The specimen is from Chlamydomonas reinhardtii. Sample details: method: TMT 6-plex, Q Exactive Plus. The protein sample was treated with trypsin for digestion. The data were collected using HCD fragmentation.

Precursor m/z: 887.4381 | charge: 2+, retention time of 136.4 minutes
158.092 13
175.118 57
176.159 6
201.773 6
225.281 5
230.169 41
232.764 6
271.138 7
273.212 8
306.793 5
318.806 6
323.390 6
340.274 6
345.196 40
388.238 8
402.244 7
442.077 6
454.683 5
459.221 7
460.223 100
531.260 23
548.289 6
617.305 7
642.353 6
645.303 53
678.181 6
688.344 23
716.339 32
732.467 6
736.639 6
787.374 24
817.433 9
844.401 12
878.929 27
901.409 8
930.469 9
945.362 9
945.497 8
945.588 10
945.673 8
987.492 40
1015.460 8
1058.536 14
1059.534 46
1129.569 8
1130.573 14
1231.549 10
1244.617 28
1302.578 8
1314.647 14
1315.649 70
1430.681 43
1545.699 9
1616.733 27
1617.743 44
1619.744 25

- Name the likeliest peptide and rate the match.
  [+229.1629]-DDANAAGGGGTGGAAAGVR [99%]

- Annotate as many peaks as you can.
  175.118 [y_1]; 402.244 [y_4]; 930.469 [y_12]; 987.492 [y_13]; 1058.536 [y_14]; 1129.569 [y_15]; 1314.647 [y_17]; 345.196 [b_1]; 460.223 [b_2]; 531.260 [b_3]; 645.303 [b_4]; 716.339 [b_5]; 787.374 [b_6]; 844.401 [b_7]; 1015.460 [b_10]; 158.092 [y_1-NH3]; 617.305 [a_4]; 688.344 [a_5]; 878.929 [p-NH3^2]; 271.138 [GAAA internal]; 230.169 [intact tag]

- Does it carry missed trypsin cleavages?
  No missed sites.

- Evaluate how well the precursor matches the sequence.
  The theoretical m/z is 887.4375, which gives an error of +0.7 ppm.

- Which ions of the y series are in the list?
  y1, y4, y12, y13, y14, y15 and y17.

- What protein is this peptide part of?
  PAS domain-containing protein (CHLRE_10g427850v5, A0A2K3D9L6), residues 2387 to 2405.